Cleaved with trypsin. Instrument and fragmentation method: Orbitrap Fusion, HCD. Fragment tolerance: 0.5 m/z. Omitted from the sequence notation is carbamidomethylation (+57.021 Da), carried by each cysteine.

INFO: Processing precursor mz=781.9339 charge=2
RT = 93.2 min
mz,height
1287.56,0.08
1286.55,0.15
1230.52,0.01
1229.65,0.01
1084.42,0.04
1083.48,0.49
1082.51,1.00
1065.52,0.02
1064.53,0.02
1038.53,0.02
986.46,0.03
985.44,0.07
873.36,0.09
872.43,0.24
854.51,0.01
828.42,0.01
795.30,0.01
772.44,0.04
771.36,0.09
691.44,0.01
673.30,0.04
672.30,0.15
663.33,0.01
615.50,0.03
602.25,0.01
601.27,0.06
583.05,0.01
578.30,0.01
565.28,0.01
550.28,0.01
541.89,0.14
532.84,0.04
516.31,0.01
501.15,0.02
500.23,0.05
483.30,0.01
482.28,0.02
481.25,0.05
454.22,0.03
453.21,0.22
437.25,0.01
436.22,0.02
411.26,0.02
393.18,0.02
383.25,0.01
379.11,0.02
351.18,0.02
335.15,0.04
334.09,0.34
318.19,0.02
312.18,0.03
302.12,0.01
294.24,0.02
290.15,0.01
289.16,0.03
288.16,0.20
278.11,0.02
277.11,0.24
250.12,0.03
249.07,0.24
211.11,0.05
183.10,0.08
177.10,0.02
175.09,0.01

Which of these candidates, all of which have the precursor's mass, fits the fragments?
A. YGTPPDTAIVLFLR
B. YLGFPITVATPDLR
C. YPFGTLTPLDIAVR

Option B: YLGFPITVATPDLR. Matches among the b and y ions: 4 for A, 18 for B and 3 for C.

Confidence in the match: 0.99
Assigned peaks:
| m/z | ion |
|---|---|
| 1082.51 | y10 |
| 1083.48 | y10 isotope |
| 334.09 | b3 |
| 277.11 | b2 |
| 872.43 | y8 |
| 249.07 | a2 |
| 453.21 | a4 |
| 288.16 | y2 |
| 672.30 | y6 |
| 1286.55 | y12 |
| 541.89 | y10++ |
| 771.36 | y7 |
| 873.36 | y8 isotope |
| 1287.56 | y12 isotope |
| 985.44 | y9 |
| 601.27 | y5 |
| 481.25 | b4 |
| 500.23 | y4 |
| 532.84 | y10-H2O++ |
| 772.44 | y7 isotope |
| 986.46 | y9 isotope |
| 615.50 | y11++ |
| 1064.53 | y10-H2O |
| 501.15 | y4 isotope |
| 175.09 | y1 |
| 602.25 | y5 isotope |